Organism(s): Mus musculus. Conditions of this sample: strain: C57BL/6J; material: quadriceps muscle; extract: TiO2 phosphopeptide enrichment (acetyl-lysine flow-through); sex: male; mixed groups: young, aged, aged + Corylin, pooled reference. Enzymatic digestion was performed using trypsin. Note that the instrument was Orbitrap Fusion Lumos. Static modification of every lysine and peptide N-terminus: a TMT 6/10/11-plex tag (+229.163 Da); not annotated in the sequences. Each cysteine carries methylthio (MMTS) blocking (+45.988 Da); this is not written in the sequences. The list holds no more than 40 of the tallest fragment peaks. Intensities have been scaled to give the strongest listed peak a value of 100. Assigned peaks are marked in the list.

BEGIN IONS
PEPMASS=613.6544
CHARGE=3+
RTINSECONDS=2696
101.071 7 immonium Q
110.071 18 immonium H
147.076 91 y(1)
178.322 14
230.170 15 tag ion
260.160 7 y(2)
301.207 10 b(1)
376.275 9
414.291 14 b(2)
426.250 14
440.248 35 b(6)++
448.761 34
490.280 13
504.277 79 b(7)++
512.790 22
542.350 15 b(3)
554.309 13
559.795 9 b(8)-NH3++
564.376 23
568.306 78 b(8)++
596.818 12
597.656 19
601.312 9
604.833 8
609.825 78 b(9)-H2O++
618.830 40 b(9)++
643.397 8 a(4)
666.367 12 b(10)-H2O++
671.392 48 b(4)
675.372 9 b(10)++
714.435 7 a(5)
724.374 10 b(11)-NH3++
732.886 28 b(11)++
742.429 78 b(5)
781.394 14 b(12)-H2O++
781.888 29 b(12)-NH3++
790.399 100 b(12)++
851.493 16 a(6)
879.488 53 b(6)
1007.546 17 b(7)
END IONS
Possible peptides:
#1 ALQEAHQQTLDDLQ (very high)
Chemical formula: C75[13C]4H128N21[15N]O28
Error: +2.2 ppm
Intensity explained: 83%
Bond coverage: 13 of 13
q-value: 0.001
Observed mass: 1837.941 Da
Cleavage: one end was not made by the enzyme